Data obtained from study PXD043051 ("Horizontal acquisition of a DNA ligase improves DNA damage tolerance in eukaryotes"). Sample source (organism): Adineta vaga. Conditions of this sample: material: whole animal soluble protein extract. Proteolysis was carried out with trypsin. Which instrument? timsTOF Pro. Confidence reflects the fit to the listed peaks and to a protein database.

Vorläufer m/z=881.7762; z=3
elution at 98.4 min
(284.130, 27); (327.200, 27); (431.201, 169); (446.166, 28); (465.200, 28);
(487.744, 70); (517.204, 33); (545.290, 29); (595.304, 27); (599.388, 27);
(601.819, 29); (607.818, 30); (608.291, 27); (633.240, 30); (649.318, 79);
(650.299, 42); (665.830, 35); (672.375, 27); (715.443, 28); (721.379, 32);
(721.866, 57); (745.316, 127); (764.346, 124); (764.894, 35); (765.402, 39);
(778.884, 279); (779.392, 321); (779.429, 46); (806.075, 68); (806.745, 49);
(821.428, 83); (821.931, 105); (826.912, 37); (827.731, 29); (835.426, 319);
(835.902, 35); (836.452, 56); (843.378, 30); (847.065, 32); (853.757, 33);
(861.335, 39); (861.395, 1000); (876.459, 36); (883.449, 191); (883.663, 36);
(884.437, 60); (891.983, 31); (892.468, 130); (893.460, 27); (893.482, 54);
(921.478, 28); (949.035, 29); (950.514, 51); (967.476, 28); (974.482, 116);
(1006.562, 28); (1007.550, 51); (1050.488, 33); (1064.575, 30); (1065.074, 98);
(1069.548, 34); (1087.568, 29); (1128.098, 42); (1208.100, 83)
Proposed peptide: DIC(+57.02)QDILDLLDKNLLPN(+0.98)AASGESK, very likely, 95%
Chemical formula: C112H187N29O42S
Calculated mass: 2642.3109 Da
Error: -1.6 ppm
Share of listed intensity explained: 64%
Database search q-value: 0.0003
Fragment assignments:
(284.130, 27) n/a; (327.200, 27) n/a; (431.201, 169) y9(2+); (446.166, 28) n/a; (465.200, 28) n/a;
(487.744, 70) y10(2+); (517.204, 33) b4; (545.290, 29) n/a; (595.304, 27) n/a; (599.388, 27) n/a;
(601.819, 29) n/a; (607.818, 30) n/a; (608.291, 27) n/a; (633.240, 30) n/a; (649.318, 79) y7;
(650.299, 42) n/a; (665.830, 35) n/a; (672.375, 27) n/a; (715.443, 28) n/a; (721.379, 32) n/a;
(721.866, 57) b12(2+); (745.316, 127) b6; (764.346, 124) y8; (764.894, 35) n/a; (765.402, 39) n/a;
(778.884, 279) b13(2+); (779.392, 321) b13(2+) iso1; (779.429, 46) n/a; (806.075, 68) n/a; (806.745, 49) n/a;
(821.428, 83) n/a; (821.931, 105) n/a; (826.912, 37) b14-NH3(2+); (827.731, 29) n/a; (835.426, 319) b14(2+);
(835.902, 35) n/a; (836.452, 56) n/a; (843.378, 30) y9-H2O; (847.065, 32) n/a; (853.757, 33) n/a;
(861.335, 39) n/a; (861.395, 1000) y9; (876.459, 36) n/a; (883.449, 191) b15-NH3(2+); (883.663, 36) n/a;
(884.437, 60) n/a; (891.983, 31) b15(2+); (892.468, 130) n/a; (893.460, 27) y17(2+); (893.482, 54) n/a;
(921.478, 28) n/a; (949.035, 29) n/a; (950.514, 51) n/a; (967.476, 28) n/a; (974.482, 116) y10;
(1006.562, 28) y19(2+); (1007.550, 51) n/a; (1050.488, 33) n/a; (1064.575, 30) n/a; (1065.074, 98) n/a;
(1069.548, 34) y11-H2O; (1087.568, 29) y11; (1128.098, 42) y21(2+); (1208.100, 83) y22(2+)